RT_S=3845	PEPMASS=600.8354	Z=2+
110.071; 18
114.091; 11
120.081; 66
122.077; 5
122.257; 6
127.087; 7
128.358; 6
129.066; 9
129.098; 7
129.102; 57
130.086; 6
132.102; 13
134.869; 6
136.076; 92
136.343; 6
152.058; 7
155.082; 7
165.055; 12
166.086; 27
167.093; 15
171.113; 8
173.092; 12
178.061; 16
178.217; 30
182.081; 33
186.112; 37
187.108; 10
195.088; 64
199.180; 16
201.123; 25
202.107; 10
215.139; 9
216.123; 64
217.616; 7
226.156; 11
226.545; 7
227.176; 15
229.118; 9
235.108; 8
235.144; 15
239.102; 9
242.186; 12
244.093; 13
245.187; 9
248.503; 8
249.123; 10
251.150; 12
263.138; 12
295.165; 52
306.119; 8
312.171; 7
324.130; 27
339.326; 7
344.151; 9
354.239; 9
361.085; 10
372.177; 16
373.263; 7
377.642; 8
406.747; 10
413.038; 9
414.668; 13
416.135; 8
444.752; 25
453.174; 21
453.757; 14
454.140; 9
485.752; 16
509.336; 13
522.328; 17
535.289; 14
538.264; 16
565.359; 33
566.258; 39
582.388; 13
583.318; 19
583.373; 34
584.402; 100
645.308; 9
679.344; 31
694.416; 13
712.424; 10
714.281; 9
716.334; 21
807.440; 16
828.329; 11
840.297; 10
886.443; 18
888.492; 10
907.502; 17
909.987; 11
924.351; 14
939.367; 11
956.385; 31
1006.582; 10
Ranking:
1) GHEEIIKVYL [almost certain]
Mods: none; Elemental formula: C56H89N13O16; Theoretical neutral mass: 1199.6550 Da; Explained intensity: 31%; Protein's organism: Homo sapiens; Residues whose order the peaks leave open: G1-H2
Explained peaks:
110.071 → Imm-H
114.091 → y1-H2O
132.102 → y1
136.076 → Imm-Y
167.093 → a2
195.088 → b2
295.165 → y2
306.119 → b3-H2O
324.130 → b3
372.177 → int(EEI)
444.752 → b8-H2O²⁺
453.174 → b4
453.757 → b8²⁺
522.328 → y4
535.289 → b9²⁺
538.264 → a5
566.258 → b5
679.344 → b6
807.440 → b7
888.492 → b8-H2O
1006.582 → y8

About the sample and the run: The analysed material came from Homo sapiens. The sample: extract: HLA-I bound peptides (immunoprecipitation). Prep note: protease digestion skipped. Fragmentation was carried out by HCD, with Orbitrap Fusion Lumos as the instrument.